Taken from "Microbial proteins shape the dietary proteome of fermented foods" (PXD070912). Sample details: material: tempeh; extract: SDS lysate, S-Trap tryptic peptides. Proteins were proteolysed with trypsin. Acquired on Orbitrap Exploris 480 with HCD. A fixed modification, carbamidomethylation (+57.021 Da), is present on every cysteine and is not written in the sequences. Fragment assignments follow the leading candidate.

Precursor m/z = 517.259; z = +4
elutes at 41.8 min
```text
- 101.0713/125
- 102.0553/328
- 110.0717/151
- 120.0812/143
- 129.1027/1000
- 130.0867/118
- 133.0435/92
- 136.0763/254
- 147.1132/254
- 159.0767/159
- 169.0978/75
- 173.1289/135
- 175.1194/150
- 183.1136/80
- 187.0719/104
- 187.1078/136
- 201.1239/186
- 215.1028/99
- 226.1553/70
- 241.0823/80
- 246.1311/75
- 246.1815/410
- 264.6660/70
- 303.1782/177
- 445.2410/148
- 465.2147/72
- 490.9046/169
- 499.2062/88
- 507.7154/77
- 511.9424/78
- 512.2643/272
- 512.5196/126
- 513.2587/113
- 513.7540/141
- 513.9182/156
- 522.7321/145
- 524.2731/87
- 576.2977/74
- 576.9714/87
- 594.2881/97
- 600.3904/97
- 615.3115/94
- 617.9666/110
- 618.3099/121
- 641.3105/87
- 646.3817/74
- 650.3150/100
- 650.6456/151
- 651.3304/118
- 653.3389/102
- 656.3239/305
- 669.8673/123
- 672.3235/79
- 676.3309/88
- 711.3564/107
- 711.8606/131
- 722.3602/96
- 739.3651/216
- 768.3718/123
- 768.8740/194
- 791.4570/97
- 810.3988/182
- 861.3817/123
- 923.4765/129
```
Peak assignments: y1 at 147.1132, y2 at 246.1815, y4 at 524.2731, y6 at 739.3651, y7 at 810.3988, y8 at 923.4765, y13+++ at 513.2587, y15+++ at 594.2881, y16+++ at 617.9666, y17+++ at 656.3239, b2 at 215.1028, y1-H2O at 129.1027, y1-NH3 at 130.0867, a2 at 187.1078, immonium Q at 101.0713, immonium E at 102.0553, immonium Y at 136.0763
First choice: VDANEEKNKDLASQYDVK (prob. 99%)
Molecular formula: C87H140N24O34 | Theoretical neutral mass: 2064.9964 Da | Bonds covered: 10 of 17 | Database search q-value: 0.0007 | Observed mass: 2065.007 Da | Stretches of unproven order: N4-E5, E6-D10, S13-Q14, Y15-D16